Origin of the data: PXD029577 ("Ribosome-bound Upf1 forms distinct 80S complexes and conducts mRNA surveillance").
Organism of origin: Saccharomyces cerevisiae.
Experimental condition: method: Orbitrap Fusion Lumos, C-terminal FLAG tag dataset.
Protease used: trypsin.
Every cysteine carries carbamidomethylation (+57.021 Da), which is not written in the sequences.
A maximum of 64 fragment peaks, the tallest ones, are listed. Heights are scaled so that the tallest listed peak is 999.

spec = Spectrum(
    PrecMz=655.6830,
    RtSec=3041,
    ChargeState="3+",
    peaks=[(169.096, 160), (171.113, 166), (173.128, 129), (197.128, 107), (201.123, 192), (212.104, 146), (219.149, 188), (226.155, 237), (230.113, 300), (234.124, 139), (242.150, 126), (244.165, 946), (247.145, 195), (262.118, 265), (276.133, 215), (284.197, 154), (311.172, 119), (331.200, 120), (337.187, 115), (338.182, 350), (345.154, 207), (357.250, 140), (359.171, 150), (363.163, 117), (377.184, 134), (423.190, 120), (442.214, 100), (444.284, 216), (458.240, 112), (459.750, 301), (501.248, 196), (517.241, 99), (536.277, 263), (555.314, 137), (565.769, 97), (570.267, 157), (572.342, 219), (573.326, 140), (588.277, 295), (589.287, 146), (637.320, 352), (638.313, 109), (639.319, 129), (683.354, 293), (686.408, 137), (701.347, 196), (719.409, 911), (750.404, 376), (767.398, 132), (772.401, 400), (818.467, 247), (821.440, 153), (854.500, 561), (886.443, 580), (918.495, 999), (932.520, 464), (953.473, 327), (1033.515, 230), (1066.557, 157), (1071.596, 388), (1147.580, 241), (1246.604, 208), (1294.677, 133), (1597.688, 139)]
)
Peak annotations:
mz,ion
244.165,y2
357.250,y3
444.284,y4
572.342,y5
719.409,y6
818.467,y7
932.520,y8
201.123,b2
338.182,b3
501.248,b4
588.277,b5
772.401,b7
886.443,b8
1033.515,b9
1246.604,b11
226.155,y2-H2O
555.314,y5-NH3
570.267,b5-H2O
683.354,b6-H2O
565.769,b10-NH3^2
173.128,a2
219.149,int. VF-CO
234.124,int. NF-CO
247.145,int. VF
262.118,int. NF
276.133,int. FQ
Candidates, best first:
- SIHYSLANFNVFQSLPK, probability 0.90
Chemical formula: C92H137N23O25 | Monoisotopic mass: 1964.0156 Da | Precursor error: +5.9 ppm | Matched intensity: 49% | Backbone bonds with an ion: 13 of 16 | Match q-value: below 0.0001 | Source protein: Chromatin structure-remodeling complex subunit RSC9 (RSC9, Q03124) | Position in protein: 57-73 | Order taken from the database: S1-I2, L6-A7, P16-K17